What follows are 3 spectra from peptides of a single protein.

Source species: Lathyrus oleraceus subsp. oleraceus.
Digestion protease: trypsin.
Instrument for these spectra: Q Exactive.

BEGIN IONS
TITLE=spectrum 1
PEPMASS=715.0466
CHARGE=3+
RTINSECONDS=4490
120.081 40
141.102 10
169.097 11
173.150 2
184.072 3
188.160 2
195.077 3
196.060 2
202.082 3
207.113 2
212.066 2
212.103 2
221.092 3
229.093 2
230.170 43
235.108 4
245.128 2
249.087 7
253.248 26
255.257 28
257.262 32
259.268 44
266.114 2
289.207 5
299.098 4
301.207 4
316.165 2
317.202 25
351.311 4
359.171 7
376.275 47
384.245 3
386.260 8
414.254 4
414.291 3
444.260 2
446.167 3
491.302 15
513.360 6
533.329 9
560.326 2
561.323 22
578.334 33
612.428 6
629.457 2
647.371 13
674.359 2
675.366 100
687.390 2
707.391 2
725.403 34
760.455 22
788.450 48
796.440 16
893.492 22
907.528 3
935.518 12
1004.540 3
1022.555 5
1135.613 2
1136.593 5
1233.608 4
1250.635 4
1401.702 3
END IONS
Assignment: (tmt)-SPFNIFSNNPAFSN(deam)K(tmt)
Probability: 99%
Peak assignments: [(376.28, "y1"), (491.30, "y2"), (578.33, "y3"), (725.40, "y4"), (796.44, "y5"), (893.49, "y6"), (317.20, "b1"), (414.25, "b2"), (561.32, "b3"), (675.37, "b4"), (788.45, "b5"), (935.52, "b6"), (1022.56, "b7"), (1136.59, "b8"), (1250.64, "b9"), (560.33, "y3-H2O"), (707.39, "y4-H2O"), (1004.54, "b7-H2O"), (1233.61, "b9-NH3"), (1401.70, "b11-NH3"), (289.21, "a1"), (386.26, "a2"), (533.33, "a3"), (647.37, "a4"), (760.46, "a5"), (907.53, "a6"), (141.10, "internal-PA-CO"), (169.10, "internal-PA"), (184.07, "internal-SN-H2O"), (202.08, "internal-SN"), (207.11, "internal-FS-CO"), (212.10, "internal-NP"), (229.09, "internal-NN"), (235.11, "internal-FS"), (245.13, "internal-PF"), (316.17, "internal-PAF"), (359.17, "internal-PFN"), (120.08, "immonium F"), (230.17, "whole tag")]

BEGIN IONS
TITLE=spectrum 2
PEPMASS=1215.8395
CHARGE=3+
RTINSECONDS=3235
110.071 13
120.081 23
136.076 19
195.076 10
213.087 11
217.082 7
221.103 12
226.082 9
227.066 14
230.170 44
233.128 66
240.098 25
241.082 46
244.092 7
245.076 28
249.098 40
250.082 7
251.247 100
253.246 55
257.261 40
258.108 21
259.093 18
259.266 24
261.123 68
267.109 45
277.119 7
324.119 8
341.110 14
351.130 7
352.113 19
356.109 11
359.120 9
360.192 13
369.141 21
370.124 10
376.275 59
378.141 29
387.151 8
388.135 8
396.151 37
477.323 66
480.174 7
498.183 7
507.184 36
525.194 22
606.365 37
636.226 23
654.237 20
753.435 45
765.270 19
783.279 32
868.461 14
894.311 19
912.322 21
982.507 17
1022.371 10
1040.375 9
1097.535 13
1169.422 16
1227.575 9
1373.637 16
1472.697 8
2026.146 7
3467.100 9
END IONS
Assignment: EHEEEEEQEQEEDENPYVFEDNDFETK(tmt)
Probability: 99%
Peak assignments: [(376.28, "y1"), (477.32, "y2"), (606.37, "y3"), (753.44, "y4"), (868.46, "y5"), (982.51, "y6"), (1097.54, "y7"), (1373.64, "y9"), (267.11, "b2"), (396.15, "b3"), (525.19, "b4"), (654.24, "b5"), (783.28, "b6"), (912.32, "b7"), (1040.38, "b8"), (1169.42, "b9"), (249.10, "b2-H2O"), (378.14, "b3-H2O"), (507.18, "b4-H2O"), (636.23, "b5-H2O"), (765.27, "b6-H2O"), (894.31, "b7-H2O"), (1022.37, "b8-H2O"), (217.08, "internal-ED-CO"), (226.08, "internal-EN-H2O"), (227.07, "internal-ED-H2O"), (233.13, "internal-PY-CO"), (240.10, "internal-EQ-H2O"), (241.08, "internal-EE-H2O"), (244.09, "internal-EN"), (245.08, "internal-ED"), (258.11, "internal-EQ"), (259.09, "internal-EE"), (261.12, "internal-PY"), (277.12, "internal-FE"), (341.11, "internal-DEN-H2O"), (359.12, "internal-DEN"), (360.19, "internal-PYV"), (369.14, "internal-EEQ-H2O"), (370.12, "internal-EEE-H2O"), (387.15, "internal-EEQ"), (388.14, "internal-EEE"), (110.07, "immonium H"), (120.08, "immonium F"), (136.08, "immonium Y"), (230.17, "whole tag")]

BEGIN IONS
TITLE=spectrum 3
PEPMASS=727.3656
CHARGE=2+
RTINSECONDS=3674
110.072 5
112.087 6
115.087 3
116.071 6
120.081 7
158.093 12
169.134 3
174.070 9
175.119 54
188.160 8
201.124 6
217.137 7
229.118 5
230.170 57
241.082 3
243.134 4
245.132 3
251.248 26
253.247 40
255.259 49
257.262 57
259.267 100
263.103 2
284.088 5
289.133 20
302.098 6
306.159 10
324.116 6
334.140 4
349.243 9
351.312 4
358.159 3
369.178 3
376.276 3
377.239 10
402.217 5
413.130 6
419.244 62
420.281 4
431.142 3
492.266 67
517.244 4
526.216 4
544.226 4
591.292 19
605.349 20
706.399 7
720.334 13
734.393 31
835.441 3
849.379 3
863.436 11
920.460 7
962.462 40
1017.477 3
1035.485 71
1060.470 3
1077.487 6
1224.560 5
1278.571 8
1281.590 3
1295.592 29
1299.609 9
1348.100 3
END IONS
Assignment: (tmt)-FN(deam)LEEGDIMR
Probability: 99%
Peak assignments: [(175.12, "y1"), (306.16, "y2"), (419.24, "y3"), (591.29, "y5"), (720.33, "y6"), (849.38, "y7"), (962.46, "y8"), (1077.49, "y9"), (377.24, "b1"), (492.27, "b2"), (605.35, "b3"), (734.39, "b4"), (863.44, "b5"), (920.46, "b6"), (1035.49, "b7"), (158.09, "y1-NH3"), (289.13, "y2-NH3"), (402.22, "y3-NH3"), (517.24, "y4-NH3"), (1060.47, "y9-NH3"), (1017.48, "b7-H2O"), (349.24, "a1"), (706.40, "a4"), (835.44, "a5"), (201.12, "internal-N(deam)L-CO"), (217.14, "internal-IM-CO"), (229.12, "internal-N(deam)L"), (243.13, "internal-LE"), (245.13, "internal-IM"), (284.09, "internal-EGD-H2O"), (302.10, "internal-EGD"), (358.16, "internal-N(deam)LE"), (431.14, "internal-EEGD"), (112.09, "immonium R-NH3"), (120.08, "immonium F"), (230.17, "whole tag")]

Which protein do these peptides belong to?
p54 protein (p54, O49927, Pisum sativum).

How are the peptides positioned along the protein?
EHEEEEEQEQEEDENPYVFEDNDFETK (75-101), FNLEEGDIMR (172-181), SPFNIFSNNPAFSNK (289-303).

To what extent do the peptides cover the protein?
52/483 residues (11%).